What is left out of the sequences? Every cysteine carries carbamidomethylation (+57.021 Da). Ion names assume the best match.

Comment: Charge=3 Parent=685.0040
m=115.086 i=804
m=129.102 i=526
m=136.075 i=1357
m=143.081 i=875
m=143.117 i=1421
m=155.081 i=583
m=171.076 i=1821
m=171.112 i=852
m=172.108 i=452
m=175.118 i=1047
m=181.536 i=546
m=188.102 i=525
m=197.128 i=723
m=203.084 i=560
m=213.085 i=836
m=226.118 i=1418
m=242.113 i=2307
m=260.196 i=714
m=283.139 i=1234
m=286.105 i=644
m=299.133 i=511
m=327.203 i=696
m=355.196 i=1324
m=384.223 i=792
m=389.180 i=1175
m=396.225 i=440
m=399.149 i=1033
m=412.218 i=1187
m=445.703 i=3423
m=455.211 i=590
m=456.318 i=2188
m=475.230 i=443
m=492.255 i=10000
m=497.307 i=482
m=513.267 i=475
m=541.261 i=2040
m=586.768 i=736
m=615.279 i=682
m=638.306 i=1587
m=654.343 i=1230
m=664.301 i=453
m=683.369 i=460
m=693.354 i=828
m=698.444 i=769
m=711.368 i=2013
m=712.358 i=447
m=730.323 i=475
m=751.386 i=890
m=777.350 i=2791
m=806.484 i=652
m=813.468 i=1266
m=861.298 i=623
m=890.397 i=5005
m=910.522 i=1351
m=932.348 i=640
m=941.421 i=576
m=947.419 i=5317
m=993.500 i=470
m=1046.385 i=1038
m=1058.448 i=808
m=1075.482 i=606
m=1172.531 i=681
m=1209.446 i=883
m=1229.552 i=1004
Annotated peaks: y1 +R (175.12), y4 +P[Oxidation]GF (492.26), y6 +GD (664.30), y7 +P[Oxidation] (777.35), y7++ (389.18), y8 +P[Oxidation] (890.40), y8++ (445.70), y9 +G (947.42), y10 +Q (1075.48), y11 +P (1172.53), y11++ (586.77), y12 +G (1229.55), y12++ (615.28), b2 +GL (171.11), b5 +P[Oxidation]GA (412.22), b8 +LGE (711.37), y4-NH3 (475.23), y10-NH3 (1058.45), b8-H2O (693.35), a2 (143.12), a5 (384.22), a8 (683.37), P[Oxidation]G-CO internal (143.08), GP internal (155.08), P[Oxidation]G internal (171.08), PQ internal (226.12), P[Oxidation]GA internal (242.11), GPQ internal (283.14), P[Oxidation]GD internal (286.11), QGP[Oxidation] internal (299.13), LP[Oxidation]GA internal (355.20), IGPQ internal (396.23), P[Oxidation]P[Oxidation]GD internal (399.15), P[Oxidation]GALGE internal (541.26)
Rank 1: GLP[Oxidation]GALGEIGPQGP[Oxidation]P[Oxidation]GDP[Oxidation]GFR
Certainty: moderate, 70%
Lower-ranked matches: nothing close

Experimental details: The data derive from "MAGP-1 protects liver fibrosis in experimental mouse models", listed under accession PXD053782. Source species: Mus musculus. The sample: material: liver extracellular matrix scaffold; genotype: wild type (Mfap2+/+ littermate); treatment: carbon tetrachloride (CCl4) injection; time: 8 weeks of CCl4; extract: decellularized insoluble matrix, in-solution digest. Digestion was done with trypsin. Mass spectrometer: LTQ Orbitrap Elite. Fragmentation method: HCD.